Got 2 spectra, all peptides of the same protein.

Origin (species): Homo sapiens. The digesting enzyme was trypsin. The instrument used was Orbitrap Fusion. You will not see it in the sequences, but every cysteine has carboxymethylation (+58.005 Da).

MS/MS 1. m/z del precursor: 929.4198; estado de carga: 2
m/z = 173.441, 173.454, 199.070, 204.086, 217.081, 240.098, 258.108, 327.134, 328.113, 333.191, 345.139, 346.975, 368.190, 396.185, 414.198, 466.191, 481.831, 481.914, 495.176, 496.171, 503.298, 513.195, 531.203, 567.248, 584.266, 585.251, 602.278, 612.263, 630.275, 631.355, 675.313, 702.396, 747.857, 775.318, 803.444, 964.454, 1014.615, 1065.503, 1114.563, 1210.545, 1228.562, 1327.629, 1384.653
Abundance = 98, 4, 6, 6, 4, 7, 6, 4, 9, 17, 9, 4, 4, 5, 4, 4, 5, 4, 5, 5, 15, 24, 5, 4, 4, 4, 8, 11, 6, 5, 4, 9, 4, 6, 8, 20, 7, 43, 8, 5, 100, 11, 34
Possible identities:
#1 ESEQGVYTCTAQGIWK [0.99]
Interpreted peaks: 199.07 [b(2)-H2O]; 217.08 [b(2)]; 240.10 [EQ-H2O internal]; 258.11 [EQ internal]; 328.11 [b(3)-H2O]; 333.19 [y(2)]; 345.14 [SEQ internal]; 414.20 [EQGV internal]; 503.30 [y(4)]; 513.20 [b(5)-H2O]; 531.20 [b(5)]; 602.28 [a(6)]; 612.26 [b(6)-H2O]; 630.28 [b(6)]; 631.36 [y(5)]; 702.40 [y(6)]; 747.86 [y(13)-H2O++]; 775.32 [b(7)-H2O]; 803.44 [y(7)]; 964.45 [y(8)]; 1065.50 [y(9)]; 1210.55 [y(10)-H2O]; 1228.56 [y(10)]; 1327.63 [y(11)]; 1384.65 [y(12)]

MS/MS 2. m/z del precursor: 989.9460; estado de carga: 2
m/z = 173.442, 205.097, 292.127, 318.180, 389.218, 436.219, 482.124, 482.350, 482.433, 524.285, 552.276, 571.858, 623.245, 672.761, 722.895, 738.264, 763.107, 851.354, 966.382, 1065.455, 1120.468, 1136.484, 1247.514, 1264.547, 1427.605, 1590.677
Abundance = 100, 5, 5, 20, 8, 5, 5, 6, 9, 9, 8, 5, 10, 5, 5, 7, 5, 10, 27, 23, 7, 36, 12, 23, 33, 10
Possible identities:
#1 GFLAYYQAVDLDECASR [0.99]
Interpreted peaks: 205.10 [b(2)]; 292.13 [YQ internal]; 318.18 [b(3)]; 389.22 [b(4)]; 524.29 [a(5)]; 552.28 [b(5)]; 623.25 [y(5)]; 738.26 [y(6)]; 851.35 [y(7)]; 966.38 [y(8)]; 1065.46 [y(9)]; 1136.48 [y(10)]; 1247.51 [y(11)-NH3]; 1264.55 [y(11)]; 1427.61 [y(12)]; 1590.68 [y(13)]

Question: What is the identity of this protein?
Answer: Complement C1r subcomponent (C1R, P00736).

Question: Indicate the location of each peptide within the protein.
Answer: GFLAYYQAVDLDECASR (133-149), ESEQGVYTCTAQGIWK (421-436).

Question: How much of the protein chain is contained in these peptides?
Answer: The coverage comes to 33 of 705 residues, or 5%.